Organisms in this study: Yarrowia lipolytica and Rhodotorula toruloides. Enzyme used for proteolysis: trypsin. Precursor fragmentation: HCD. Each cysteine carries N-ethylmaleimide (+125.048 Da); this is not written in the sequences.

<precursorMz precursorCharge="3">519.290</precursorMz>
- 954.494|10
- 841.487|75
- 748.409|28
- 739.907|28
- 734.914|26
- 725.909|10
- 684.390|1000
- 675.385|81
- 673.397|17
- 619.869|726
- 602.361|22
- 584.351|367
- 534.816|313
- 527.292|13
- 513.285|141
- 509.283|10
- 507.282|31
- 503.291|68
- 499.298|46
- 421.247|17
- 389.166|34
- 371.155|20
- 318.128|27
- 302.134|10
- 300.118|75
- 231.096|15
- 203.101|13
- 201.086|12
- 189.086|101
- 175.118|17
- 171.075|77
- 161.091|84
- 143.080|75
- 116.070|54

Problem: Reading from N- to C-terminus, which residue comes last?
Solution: R, that is, arginine.

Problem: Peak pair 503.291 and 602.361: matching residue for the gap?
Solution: The two peaks differ by 99.070; this matches valine (V), residue mass 99.068.

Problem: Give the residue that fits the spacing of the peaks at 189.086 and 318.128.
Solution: gap=129.042; residue=glutamate (E); residue mass=129.043

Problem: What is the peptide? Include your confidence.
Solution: STEAVARPAAVSQLR
Match confidence: high, 99%

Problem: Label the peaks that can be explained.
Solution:
143.080 int AA
161.091 a2
171.075 b2-H2O
175.118 y1
189.086 b2
201.086 int EA
203.101 int TE-CO
231.096 int TE
300.118 b3-H2O
302.134 int TEA
318.128 b3
371.155 b4-H2O
389.166 b4
421.247 y8^2+
499.298 y9^2+
503.291 y4
513.285 precursor-H2O^3+
527.292 b11^2+
534.816 y10^2+
584.351 y11^2+
602.361 y5
619.869 y12^2+
673.397 y6
675.385 y13-H2O^2+
684.390 y13^2+
725.909 y14-H2O^2+
734.914 y14^2+
841.487 y8
954.494 b10

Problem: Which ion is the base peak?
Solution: Ion y13^2+ is the peak at m/z 684.390: the last 13 residues (EAVARPAAVSQLR), charge 2+.

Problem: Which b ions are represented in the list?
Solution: b2, b3, b4, b10 and b11.